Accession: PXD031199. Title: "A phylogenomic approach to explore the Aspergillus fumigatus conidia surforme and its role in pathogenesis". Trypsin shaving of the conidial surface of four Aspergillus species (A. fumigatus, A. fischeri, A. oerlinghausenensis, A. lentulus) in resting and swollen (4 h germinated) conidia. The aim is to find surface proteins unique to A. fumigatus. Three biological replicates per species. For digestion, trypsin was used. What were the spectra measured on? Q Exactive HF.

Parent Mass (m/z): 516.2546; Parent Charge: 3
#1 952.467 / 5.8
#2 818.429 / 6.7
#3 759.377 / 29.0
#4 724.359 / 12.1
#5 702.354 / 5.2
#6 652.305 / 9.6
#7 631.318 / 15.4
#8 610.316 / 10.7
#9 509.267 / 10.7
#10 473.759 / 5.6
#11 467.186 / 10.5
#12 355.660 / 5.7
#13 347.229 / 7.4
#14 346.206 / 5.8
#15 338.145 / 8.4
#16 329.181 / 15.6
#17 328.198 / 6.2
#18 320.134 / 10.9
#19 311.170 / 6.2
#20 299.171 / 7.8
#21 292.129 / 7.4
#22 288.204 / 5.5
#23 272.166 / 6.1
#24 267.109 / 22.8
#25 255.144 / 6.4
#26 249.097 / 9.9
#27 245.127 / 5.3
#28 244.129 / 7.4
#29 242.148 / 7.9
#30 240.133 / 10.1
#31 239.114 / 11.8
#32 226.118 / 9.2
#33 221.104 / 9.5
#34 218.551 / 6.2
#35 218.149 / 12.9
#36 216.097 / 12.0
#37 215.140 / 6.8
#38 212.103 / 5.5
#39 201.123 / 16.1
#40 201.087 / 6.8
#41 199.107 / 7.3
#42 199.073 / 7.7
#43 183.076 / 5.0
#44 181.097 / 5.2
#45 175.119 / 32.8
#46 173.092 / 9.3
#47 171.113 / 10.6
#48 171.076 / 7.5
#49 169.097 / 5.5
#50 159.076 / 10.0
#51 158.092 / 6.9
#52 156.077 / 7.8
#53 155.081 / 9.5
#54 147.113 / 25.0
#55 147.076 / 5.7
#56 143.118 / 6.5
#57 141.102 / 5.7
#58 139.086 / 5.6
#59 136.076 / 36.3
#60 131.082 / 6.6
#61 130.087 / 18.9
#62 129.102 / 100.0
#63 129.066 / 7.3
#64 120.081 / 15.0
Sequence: HEAEKDLNTYQAK
Probability correct: 99%
Could also be: none found
PTMs: none
Precursor error: -0.2 ppm
Cleavages seen: 11 of 12
Neutral mass: 1545.742 Da
Termini: one end was not made by the enzyme
Stretches of unproven order: H1-E2
Annotation:
147.11: y1
218.15: y2
346.21: y3
509.27: y4
255.14: y4(2+)
610.32: y5
724.36: y6
952.47: y8
267.11: b2
338.15: b3
467.19: b4
355.66: b6(2+)
129.10: y1-H2O
130.09: y1-NH3
201.12: y2-NH3
328.20: y3-H2O
329.18: y3-NH3
249.10: b2-H2O
320.13: b3-H2O
239.11: a2
136.08: imm Y